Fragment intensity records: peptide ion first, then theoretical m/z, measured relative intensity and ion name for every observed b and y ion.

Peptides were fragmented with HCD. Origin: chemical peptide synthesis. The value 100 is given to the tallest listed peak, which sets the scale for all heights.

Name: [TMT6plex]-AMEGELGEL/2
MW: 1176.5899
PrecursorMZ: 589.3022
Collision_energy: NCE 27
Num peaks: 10
132.102 12 y1
261.145 5 y2
318.166 5 y3
432.248 4 b2
561.290 9 b3
618.312 7 b4
747.354 100 b5
860.439 55 b6
917.460 45 b7
1046.503 23 b8

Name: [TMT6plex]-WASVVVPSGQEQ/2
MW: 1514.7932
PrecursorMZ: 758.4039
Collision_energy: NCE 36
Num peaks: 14
147.076 14 y1
276.119 7 y2
416.250 12 b1
461.199 2 y4
487.287 12 b2
548.231 1 y5
574.319 26 b3
645.284 25 y6
673.387 58 b4
744.352 2 y7
772.456 100 b5
871.524 60 b6
1055.609 2 b8
1112.630 1 b9

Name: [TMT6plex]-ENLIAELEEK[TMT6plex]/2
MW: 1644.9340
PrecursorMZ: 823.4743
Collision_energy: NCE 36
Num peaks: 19
359.213 46 b1
376.276 56 y1
473.256 60 b2
505.318 50 y2
586.340 100 b3
587.350 10 y8^2+
634.361 33 y3
699.424 83 b4
747.445 46 y4
770.461 43 b5
876.488 36 y5
899.504 58 b6
947.525 92 y6
1012.588 24 b7
1060.609 43 y7
1141.630 31 b8
1173.693 14 y8
1270.673 19 b9
1287.736 23 y9

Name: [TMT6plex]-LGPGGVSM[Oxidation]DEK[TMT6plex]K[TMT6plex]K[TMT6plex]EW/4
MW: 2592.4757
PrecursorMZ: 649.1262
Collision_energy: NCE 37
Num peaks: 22
205.097 3 y1
343.254 40 b1
400.276 32 b2
469.309 17 y5^3+
512.324 100 y6^3+
524.831 4 y4^2+
550.666 11 y7^3+
554.350 9 b4
611.371 39 b5
661.711 3 y10^3+
691.398 9 y3
703.460 7 y5^2+
710.440 12 b6
732.076 8 y13^3+
751.083 22 y14^3+
767.982 9 y6^2+
797.136 3 b14^3+
797.472 6 b7
825.495 6 y7^2+
942.529 5 y9^2+
1049.084 4 y12^2+
1059.534 5 b9

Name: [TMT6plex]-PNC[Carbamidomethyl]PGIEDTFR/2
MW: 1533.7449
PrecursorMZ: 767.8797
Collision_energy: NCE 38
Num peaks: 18
175.119 50 y1
322.187 10 y2
423.235 100 y3
441.266 23 b2
538.262 20 y4
601.297 38 b3
667.305 4 y5
698.349 2 b4
755.371 31 b5
780.389 2 y6
837.410 4 y7
868.455 15 b6
934.463 25 y8
997.497 9 b7
1094.494 5 y9
1112.524 24 b8
1208.536 3 y10
1213.572 3 b9

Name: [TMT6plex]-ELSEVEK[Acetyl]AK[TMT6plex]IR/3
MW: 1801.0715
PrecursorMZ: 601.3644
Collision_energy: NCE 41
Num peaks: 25
175.119 69 y1
288.203 8 y2
358.753 4 y4^2+
359.213 63 b1
443.805 47 y5^2+
472.297 32 b2
508.327 6 y6^2+
557.861 22 y7^2+
559.329 30 b3
622.382 7 y8^2+
645.461 8 y3
665.898 24 y9^2+
688.371 100 b4
716.498 17 y4
722.440 30 y10^2+
757.945 19 b9^2+
787.440 46 b5
886.604 16 y5
916.482 32 b6
1015.646 19 y6
1086.588 13 b7
1114.715 14 y7
1157.625 9 b8
1243.757 6 y8
1330.789 14 y9

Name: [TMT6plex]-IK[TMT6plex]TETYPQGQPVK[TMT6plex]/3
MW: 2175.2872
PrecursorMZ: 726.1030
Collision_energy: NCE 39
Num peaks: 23
286.702 7 y3^2+
343.254 7 b1
350.760 3 b2^2+
376.276 52 y1
401.284 3 b3^2+
465.805 31 b4^2+
475.344 16 y2
491.798 4 y7^2+
516.329 45 b5^2+
572.397 100 y3
597.860 35 b6^2+
646.387 5 b7^2+
700.512 5 b2
710.416 10 b8^2+
738.927 7 b9^2+
757.477 19 y5
801.560 3 b3
802.956 4 b10^2+
885.536 3 y6
930.602 8 b4
982.588 10 y7
1031.650 10 b5
1194.714 7 b6